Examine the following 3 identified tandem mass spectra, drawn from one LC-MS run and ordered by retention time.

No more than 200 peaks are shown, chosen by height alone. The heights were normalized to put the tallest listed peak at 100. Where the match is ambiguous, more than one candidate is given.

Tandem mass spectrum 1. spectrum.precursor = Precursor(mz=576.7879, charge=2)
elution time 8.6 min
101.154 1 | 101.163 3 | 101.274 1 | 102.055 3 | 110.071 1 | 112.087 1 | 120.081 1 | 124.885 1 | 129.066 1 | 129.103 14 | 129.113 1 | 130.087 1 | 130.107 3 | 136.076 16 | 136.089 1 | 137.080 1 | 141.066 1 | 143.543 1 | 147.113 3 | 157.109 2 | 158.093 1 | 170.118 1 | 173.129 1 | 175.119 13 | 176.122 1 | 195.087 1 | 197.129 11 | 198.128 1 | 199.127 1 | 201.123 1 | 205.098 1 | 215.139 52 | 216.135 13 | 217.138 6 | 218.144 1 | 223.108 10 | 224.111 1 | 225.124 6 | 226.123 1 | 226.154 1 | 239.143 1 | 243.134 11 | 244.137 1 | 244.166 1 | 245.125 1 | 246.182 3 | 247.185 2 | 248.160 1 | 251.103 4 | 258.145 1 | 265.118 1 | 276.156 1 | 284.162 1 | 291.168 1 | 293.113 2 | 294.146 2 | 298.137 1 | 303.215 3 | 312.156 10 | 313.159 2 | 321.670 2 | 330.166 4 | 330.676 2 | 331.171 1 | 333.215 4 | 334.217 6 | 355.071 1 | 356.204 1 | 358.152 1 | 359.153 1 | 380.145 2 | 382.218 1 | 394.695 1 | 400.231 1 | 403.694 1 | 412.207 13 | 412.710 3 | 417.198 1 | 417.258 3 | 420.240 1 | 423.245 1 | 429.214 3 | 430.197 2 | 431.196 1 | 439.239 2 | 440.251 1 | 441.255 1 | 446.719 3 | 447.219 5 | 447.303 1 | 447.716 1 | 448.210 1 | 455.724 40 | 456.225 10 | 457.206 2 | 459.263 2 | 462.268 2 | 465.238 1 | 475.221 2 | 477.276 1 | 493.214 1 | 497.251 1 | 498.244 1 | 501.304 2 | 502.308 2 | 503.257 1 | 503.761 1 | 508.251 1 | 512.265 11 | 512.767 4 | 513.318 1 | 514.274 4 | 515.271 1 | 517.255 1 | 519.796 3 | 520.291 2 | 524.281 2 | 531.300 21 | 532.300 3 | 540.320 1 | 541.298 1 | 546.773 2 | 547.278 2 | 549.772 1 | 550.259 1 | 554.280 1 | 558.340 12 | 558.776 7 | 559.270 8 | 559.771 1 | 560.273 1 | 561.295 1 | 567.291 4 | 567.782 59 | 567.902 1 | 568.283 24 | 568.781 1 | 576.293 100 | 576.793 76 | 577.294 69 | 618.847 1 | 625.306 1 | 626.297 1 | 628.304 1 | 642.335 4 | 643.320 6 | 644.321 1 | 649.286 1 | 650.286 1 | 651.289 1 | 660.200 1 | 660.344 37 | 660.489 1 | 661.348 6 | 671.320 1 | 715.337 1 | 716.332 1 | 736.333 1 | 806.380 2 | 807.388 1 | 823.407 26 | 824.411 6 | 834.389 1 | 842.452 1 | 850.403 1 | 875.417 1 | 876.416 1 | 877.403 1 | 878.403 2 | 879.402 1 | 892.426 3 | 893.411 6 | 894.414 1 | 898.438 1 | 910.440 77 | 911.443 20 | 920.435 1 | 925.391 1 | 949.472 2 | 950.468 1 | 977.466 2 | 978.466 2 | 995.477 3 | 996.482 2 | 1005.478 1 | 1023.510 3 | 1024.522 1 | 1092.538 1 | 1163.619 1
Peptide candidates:
1) ELSYENNKR	very strong
Molecular formula: C48H77N15O18
Neutral mass: 1151.561 Da
Annotated peaks: a1 at 102.055 | imm R-NH3 at 112.087 | imm R at 129.113 | imm Y at 136.076 | imm Y M+1 at 137.080 | y1-H2O at 157.109 | y1-NH3 at 158.093 | internal LS-CO at 173.129 | y1 at 175.119 | y1 M+1 at 176.122 | internal LS at 201.123 | a2 at 215.139 | internal SY-CO at 223.108 | internal SY-CO M+1 at 224.111 | b2-H2O at 225.124 | b2 at 243.134 | b2 M+1 at 244.137 | internal SY at 251.103 | internal YE-CO at 265.118 | internal YE at 293.113 | y2 at 303.215 | b3-H2O at 312.156 | b3-H2O M+1 at 313.159 | y5-H2O²⁺ at 321.670 | b3 at 330.166 | y5²⁺ at 330.676 | b3 M+1 at 331.171 | internal SYE at 380.145 | y3-NH3 at 400.231 | y6-NH3²⁺ at 403.694 | y6²⁺ at 412.207 | y6²⁺ M+1 at 412.710 | y3 at 417.258 | y7-H2O²⁺ at 446.719 | y7²⁺ at 455.724 | y7²⁺ M+1 at 456.225 | b4-H2O at 475.221 | y8-H2O²⁺ at 503.257 | y8-H2O²⁺ M+1 at 503.761 | y8²⁺ at 512.265 | y8²⁺ M+1 at 512.767 | y4-NH3 at 514.274 | y4 at 531.300 | y4 M+1 at 532.300 | prec-H2O²⁺ at 567.782 | prec-H2O²⁺ M+1 at 568.283 | prec-H2O²⁺ M+2 at 568.781 | y5-H2O at 642.335 | y5-NH3 at 643.320 | y5-NH3 M+1 at 644.321 | y5 at 660.344 | y5 M+1 at 661.348 | y6-NH3 at 806.380 | y6-NH3 M+1 at 807.388 | y6 at 823.407 | y6 M+1 at 824.411 | y7-H2O at 892.426 | y7-NH3 at 893.411 | y7-NH3 M+1 at 894.414 | y7 at 910.440 | y7 M+1 at 911.443

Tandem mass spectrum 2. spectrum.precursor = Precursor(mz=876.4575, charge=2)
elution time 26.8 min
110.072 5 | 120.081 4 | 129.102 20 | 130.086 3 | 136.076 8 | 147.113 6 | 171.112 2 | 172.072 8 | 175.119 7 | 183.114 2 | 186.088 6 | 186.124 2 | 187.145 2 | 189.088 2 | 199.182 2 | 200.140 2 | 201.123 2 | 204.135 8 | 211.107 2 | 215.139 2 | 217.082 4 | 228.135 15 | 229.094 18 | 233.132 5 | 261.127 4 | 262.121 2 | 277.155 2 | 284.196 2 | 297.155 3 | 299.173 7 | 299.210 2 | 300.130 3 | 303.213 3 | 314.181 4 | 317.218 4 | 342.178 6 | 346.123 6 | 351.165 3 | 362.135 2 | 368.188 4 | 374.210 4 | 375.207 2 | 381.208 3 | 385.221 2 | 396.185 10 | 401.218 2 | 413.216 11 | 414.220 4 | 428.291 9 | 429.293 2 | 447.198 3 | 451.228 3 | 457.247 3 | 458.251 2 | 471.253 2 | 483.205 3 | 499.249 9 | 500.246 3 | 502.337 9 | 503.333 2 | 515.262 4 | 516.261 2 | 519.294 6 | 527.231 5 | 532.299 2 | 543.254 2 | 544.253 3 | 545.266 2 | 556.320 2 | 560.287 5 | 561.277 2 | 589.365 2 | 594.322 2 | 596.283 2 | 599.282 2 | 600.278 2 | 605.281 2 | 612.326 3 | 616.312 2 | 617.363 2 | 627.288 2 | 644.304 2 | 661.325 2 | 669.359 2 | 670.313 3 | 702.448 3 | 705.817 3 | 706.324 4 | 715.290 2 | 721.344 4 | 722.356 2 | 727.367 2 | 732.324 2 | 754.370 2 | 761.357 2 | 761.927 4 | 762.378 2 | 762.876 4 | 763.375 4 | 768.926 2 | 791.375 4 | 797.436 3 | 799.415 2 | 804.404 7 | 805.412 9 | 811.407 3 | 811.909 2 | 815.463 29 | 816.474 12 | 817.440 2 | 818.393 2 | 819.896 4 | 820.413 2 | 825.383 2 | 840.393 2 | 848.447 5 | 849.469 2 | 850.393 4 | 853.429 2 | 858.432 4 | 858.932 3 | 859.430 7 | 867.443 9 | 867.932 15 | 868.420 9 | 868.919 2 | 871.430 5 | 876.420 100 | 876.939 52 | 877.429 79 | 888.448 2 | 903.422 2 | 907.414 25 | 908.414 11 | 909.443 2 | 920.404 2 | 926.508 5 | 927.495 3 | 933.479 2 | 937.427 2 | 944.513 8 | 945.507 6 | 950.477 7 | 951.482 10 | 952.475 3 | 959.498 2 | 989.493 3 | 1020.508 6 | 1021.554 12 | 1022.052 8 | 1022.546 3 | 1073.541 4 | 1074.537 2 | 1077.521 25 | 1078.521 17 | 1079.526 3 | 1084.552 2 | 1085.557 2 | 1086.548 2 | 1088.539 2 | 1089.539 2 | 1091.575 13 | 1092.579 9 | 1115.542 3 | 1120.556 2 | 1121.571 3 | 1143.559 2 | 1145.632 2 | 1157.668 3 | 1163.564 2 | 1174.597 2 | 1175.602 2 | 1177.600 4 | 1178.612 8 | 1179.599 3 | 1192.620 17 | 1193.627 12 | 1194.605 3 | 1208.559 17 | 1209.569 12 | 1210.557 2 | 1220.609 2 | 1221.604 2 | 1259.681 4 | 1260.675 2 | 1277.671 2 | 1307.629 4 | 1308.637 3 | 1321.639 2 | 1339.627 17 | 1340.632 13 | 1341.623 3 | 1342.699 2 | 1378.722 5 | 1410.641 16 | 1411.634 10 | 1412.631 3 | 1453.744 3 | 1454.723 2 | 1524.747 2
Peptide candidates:
1) LNANFTFEPTDGKIGK	very strong
Molecular formula: C79H122N20O25
Neutral mass: 1750.900 Da
Annotated peaks: imm F at 120.081 | y1-H2O at 129.102 | y1-NH3 at 130.086 | y1 at 147.113 | y2-H2O at 186.124 | a2 at 200.140 | y2 at 204.135 | b2-NH3 at 211.107 | b2 at 228.135 | b3 at 299.173 | y3-H2O at 299.210 | internal NAN at 300.130 | y3 at 317.218 | a4 at 385.221 | b4-NH3 at 396.185 | b4 at 413.216 | b4 M+1 at 414.220 | y4-NH3 at 428.291 | y4-NH3 M+1 at 429.293 | internal NANF at 447.198 | internal PTDGK at 499.249 | y5 at 502.337 | b5-NH3 at 543.254 | b5 at 560.287 | y6 at 617.363 | b6-NH3 at 644.304 | b6 at 661.325 | y13²⁺ at 727.367 | y14-NH3²⁺ at 754.370 | b7-NH3 at 791.375 | y15-NH3²⁺ at 811.407 | y15-NH3²⁺ M+1 at 811.909 | y8 at 815.463 | prec-H2O²⁺ at 867.443 | prec-NH3²⁺ at 867.932 | b8-NH3 at 920.404 | y9-H2O at 926.508 | y9-NH3 at 927.495 | y9 at 944.513 | y10 at 1091.575 | y10 M+1 at 1092.579 | y11-H2O at 1174.597 | y11-NH3 at 1175.602 | y11 at 1192.620 | y11 M+1 at 1193.627 | y13 at 1453.744

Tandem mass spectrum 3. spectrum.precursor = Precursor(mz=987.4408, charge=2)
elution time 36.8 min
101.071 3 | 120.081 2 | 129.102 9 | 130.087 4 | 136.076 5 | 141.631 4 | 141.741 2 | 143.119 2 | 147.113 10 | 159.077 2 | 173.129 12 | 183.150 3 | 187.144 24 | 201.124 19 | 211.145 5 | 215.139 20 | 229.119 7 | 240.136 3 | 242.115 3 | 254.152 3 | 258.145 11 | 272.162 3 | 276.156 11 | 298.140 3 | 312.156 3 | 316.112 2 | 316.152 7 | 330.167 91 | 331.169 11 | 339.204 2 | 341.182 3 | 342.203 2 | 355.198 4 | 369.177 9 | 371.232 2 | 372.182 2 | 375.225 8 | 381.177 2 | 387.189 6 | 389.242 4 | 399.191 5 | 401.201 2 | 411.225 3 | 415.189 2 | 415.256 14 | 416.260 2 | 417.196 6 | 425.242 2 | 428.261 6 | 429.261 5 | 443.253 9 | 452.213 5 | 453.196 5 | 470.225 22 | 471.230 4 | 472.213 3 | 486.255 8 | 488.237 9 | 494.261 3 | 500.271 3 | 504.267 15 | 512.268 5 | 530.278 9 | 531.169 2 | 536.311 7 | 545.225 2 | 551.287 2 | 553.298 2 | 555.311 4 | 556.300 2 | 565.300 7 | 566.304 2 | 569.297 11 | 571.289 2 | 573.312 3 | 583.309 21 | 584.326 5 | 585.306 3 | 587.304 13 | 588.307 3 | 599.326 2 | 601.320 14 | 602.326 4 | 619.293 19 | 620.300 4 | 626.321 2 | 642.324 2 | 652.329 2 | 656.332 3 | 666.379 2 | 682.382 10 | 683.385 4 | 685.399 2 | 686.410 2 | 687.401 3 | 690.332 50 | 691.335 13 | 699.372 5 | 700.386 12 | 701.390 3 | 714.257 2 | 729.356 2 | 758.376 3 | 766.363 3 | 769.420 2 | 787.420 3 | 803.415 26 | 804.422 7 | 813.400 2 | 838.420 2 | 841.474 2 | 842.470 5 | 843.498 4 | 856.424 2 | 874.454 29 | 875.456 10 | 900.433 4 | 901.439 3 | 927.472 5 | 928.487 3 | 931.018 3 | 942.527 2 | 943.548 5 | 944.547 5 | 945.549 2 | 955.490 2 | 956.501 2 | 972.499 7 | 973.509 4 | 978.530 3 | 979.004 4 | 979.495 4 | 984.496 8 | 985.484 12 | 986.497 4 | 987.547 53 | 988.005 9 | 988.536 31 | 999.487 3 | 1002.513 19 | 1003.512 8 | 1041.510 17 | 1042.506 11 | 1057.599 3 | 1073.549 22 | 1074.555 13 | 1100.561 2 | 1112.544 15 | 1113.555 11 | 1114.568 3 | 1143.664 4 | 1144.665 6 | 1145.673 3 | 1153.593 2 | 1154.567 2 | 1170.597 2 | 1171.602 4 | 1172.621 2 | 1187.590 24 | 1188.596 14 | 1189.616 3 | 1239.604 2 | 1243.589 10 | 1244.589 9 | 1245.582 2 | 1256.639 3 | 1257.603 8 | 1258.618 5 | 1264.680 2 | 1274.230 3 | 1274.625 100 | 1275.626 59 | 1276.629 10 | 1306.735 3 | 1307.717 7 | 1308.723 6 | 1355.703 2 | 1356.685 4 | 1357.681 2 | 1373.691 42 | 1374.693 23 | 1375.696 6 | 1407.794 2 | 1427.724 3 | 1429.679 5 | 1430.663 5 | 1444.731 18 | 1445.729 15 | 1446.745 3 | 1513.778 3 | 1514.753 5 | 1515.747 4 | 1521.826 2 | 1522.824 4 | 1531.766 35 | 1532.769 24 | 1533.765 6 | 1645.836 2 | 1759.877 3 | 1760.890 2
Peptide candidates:
1) TVDDNGEMAGGPMYFLEK	strong
Molecular formula: C85H128N20O30S2
Neutral mass: 1972.867 Da
Annotated peaks: imm F at 120.081 | y1-H2O at 129.102 | y1-NH3 at 130.087 | imm Y at 136.076 | y1 at 147.113 | a2 at 173.129 | b2 at 201.124 | y2-H2O at 258.145 | y2 at 276.156 | b3-H2O at 298.140 | b3 at 316.152 | y3-H2O at 371.232 | y3 at 389.242 | y4 at 536.311 | b5 at 545.225 | y5 at 699.372 | b7-NH3 at 714.257 | y7 at 927.472 | y8 at 984.496 | y9 at 1041.510 | y9 M+1 at 1042.506 | y10 at 1112.544 | y10 M+1 at 1113.555 | y10 M+2 at 1114.568 | y11 at 1243.589 | y11 M+1 at 1244.589 | y11 M+2 at 1245.582
Looks chimeric with: TLDISAVSNAQAIADEVEK [z=2] - b2 at 215.139 | b3 at 330.167 | y3 at 375.225 | b4 at 443.253 | y4 at 504.267 | b6 at 601.320 | y5 at 619.293 | y6 at 690.332 | b7 at 700.386 | b8 at 787.420 | y7 at 803.415 | y8 at 874.454 | b10 at 972.499 | y9 at 1002.513 | y10 at 1073.549 | b11 at 1100.561 | b12 at 1171.602 | y11 at 1187.590 | y12 at 1274.625 | y13 at 1373.691 | y14 at 1444.731 | y15 at 1531.766 | y17 at 1759.877

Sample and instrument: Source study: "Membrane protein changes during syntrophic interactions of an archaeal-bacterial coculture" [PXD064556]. Species in the dataset: Nitratidesulfovibrio vulgaris str. Hildenborough and Methanococcus maripaludis S2. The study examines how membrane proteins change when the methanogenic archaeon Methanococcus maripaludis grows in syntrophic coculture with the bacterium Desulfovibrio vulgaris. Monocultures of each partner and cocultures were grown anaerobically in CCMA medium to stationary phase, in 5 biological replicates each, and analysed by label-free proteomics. The sample: treatment: monoculture; material: whole cells; medium: CCMA medium, anaerobic, 37 °C; time: stationary phase. Enzymatic digestion was performed using trypsin. Which instrument and fragmentation? Orbitrap Exploris 480 and HCD.